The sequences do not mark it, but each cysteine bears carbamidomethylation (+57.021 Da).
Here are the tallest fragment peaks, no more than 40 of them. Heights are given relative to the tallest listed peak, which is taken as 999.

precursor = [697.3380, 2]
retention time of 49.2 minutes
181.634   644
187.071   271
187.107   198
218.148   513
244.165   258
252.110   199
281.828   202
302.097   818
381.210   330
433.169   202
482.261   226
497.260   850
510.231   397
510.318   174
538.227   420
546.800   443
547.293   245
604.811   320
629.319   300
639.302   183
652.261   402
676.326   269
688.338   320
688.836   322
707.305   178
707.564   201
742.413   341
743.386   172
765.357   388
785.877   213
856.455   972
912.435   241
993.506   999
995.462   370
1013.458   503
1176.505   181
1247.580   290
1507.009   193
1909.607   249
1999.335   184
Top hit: GEDVHNLFTYAK 0.99
PTMs: none | Molecular formula: C63H92N16O20 | Theoretical neutral mass: 1392.6674 Da | Precursor mass error: -4.3 ppm | Specificity: one end was not made by the enzyme
Fragment matches:
ion	m/z
y2	218.148
y3	381.210
y4	482.261
y5	629.319
y6	742.413
y7	856.455
y8	993.506
y8²⁺	497.260
y9²⁺	546.800
b2	187.071
b3	302.097
b5	538.227
b6	652.261
b7	765.357
b8	912.435
b9	1013.458
b11	1247.580
b9-H2O	995.462
a5	510.231
p-H2O²⁺	688.338
p-NH3²⁺	688.836
int. HN	252.110

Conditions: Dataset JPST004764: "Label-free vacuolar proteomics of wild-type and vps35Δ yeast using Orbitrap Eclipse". The sample analysed here came from Saccharomyces cerevisiae. Recorded for this sample: strain: BY4741; material: isolated vacuoles; genotype: vps35 deletion; time: stationary phase. Peptides were produced with trypsin as the protease. Peptides were fragmented with HCD and the spectra were recorded on Orbitrap Eclipse.